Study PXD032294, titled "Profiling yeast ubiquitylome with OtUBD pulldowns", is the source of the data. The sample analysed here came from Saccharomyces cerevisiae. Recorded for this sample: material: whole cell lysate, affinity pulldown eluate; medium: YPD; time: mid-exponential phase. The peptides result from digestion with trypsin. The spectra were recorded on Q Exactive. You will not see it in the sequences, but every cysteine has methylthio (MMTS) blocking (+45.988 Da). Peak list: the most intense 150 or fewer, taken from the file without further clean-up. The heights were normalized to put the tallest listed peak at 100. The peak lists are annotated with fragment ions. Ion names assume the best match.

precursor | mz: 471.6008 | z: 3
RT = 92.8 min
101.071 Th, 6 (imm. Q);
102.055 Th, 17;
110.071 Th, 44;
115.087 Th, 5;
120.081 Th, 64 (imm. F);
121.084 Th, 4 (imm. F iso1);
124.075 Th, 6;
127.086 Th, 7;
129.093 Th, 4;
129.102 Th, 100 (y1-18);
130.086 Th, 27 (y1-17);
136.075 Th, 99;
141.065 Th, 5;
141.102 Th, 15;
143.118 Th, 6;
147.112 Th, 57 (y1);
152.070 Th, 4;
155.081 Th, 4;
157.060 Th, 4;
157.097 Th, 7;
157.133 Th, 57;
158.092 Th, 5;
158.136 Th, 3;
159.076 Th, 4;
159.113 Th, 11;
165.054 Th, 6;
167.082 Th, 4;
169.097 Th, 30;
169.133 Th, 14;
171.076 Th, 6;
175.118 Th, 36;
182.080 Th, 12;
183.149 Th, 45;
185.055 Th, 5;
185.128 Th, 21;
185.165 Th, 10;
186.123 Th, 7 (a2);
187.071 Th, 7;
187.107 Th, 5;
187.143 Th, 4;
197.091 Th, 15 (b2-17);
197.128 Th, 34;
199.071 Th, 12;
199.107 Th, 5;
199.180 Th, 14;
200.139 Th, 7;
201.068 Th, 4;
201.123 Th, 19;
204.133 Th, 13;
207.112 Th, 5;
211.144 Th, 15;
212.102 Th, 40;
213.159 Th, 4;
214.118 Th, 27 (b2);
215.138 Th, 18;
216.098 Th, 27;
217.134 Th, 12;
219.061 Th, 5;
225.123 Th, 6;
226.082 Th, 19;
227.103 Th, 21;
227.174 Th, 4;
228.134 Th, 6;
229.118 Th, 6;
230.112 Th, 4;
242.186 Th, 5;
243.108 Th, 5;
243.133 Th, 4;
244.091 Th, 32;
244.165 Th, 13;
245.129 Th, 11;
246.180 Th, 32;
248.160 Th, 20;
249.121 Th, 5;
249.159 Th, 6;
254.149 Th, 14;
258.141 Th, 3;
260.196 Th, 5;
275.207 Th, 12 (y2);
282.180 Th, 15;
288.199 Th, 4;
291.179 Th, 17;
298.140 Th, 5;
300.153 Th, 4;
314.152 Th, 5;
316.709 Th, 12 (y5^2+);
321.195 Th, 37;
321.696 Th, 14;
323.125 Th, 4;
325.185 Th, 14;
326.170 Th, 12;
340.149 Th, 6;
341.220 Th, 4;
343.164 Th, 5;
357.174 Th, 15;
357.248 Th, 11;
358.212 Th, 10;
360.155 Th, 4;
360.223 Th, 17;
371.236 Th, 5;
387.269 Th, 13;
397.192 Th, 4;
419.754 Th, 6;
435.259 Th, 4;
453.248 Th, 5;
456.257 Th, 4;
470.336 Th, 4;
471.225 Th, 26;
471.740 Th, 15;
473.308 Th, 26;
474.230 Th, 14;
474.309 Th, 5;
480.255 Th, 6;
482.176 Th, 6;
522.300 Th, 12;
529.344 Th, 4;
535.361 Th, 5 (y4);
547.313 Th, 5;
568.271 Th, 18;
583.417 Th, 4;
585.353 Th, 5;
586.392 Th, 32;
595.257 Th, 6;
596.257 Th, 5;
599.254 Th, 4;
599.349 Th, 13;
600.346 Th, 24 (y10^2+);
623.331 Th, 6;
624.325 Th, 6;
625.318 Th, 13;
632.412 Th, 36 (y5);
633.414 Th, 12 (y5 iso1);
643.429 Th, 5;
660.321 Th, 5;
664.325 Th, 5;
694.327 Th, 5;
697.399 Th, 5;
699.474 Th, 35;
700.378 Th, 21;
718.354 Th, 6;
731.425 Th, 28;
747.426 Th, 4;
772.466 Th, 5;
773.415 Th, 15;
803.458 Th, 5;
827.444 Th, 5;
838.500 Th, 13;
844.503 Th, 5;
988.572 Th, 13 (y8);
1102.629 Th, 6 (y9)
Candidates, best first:
1. VNPNLQDPFLKK [0.99]
Modified residues: none
Elemental formula: C65H105N17O18
Precursor error: -1.3 ppm
Bonds covered: 7 of 11
Source protein: Inositol hexakisphosphate kinase 1 (KCS1, Q12494)
Protein positions: 620-631
Protein's organism: Saccharomyces cerevisiae
Neutral mass: 1411.781 Da
Residues the ladder does not order: V1-N2, L5-D7, F9-L10